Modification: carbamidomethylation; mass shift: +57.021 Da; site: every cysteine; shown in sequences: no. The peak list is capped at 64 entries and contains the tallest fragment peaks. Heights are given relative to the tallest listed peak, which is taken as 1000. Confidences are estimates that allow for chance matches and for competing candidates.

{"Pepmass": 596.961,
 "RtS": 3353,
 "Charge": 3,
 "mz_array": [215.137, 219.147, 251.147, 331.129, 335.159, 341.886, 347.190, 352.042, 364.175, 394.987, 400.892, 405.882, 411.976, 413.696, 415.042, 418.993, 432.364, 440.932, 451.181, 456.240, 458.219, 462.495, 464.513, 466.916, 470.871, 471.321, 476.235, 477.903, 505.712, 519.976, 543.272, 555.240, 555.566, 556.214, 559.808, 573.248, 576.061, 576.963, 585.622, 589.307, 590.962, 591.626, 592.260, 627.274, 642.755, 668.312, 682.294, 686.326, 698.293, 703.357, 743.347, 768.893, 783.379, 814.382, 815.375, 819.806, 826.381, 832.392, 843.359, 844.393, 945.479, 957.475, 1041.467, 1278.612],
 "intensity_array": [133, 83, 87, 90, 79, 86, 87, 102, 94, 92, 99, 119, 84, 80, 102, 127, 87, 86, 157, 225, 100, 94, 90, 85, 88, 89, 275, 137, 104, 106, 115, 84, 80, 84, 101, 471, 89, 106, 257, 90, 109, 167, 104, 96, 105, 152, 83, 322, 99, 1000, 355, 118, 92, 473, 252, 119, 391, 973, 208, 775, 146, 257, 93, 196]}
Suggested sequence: KVDDDLGTIENLEEAK
Confidence: 99%
Modified residues: none; Monoisotopic mass: 1787.8789 Da; Organism: Bos taurus
Assignments:
mz,ion
347.19,y3 +EAK
476.24,y4 +E
589.31,y5 +L
703.36,y6 +N
832.39,y7 +E
945.48,y8 +I
458.22,b4
573.25,b5 +D
686.33,b6 +L
743.35,b7 +G
844.39,b8 +T
957.48,b9 +I
814.38,y7-H2O
815.38,y7-NH3
543.27,y10-H2O++
555.24,b5-H2O
556.21,b5-NH3
668.31,b6-H2O
335.16,b6-NH3++
826.38,b8-H2O
413.70,b8-H2O++
592.26,b11-NH3++
590.96,parent-H2O+++
215.14,int TI

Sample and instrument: organism=Bos taurus. Protease for the digest: trypsin. Data were collected on timsTOF.